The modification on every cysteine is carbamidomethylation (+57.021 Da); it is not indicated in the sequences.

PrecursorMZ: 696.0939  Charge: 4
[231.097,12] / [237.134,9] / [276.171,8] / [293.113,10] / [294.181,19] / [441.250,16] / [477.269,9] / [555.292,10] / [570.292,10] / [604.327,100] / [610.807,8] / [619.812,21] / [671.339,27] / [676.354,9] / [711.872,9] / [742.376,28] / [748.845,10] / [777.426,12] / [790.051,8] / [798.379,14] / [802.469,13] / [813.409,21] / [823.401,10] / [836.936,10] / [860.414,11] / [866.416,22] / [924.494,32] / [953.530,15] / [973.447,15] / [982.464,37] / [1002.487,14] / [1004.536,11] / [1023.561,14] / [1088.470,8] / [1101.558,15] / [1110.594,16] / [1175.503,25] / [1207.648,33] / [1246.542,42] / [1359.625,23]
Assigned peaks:
294.181  y2
441.250  y3
570.292  y4
671.339  y5
742.376  y6
813.409  y7
973.447  y8
1088.470  y9
1175.503  y10
1246.542  y11
1359.625  y12
748.845  y13++
798.379  y14++
982.464  y18++
823.401  y23+++
866.416  y24+++
711.872  b14++
276.171  y2-H2O
231.097  internal ET
237.134  internal VH
Rank 1: AIETAGFKPGVDVHLASDCAATEFFK
Match probability: 99%
Mods: only the fixed ones
Formula: C125H189N31O39S
Calculated monoisotopic mass: 2780.3480 Da
Bonds covered: 16 of 25
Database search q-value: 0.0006

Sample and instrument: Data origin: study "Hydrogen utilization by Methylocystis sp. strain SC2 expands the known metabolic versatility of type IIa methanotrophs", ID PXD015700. This sample is of Methylocystis hydrogenophila origin. Proteolytic enzyme: trypsin. MS/MS acquired on Q Exactive.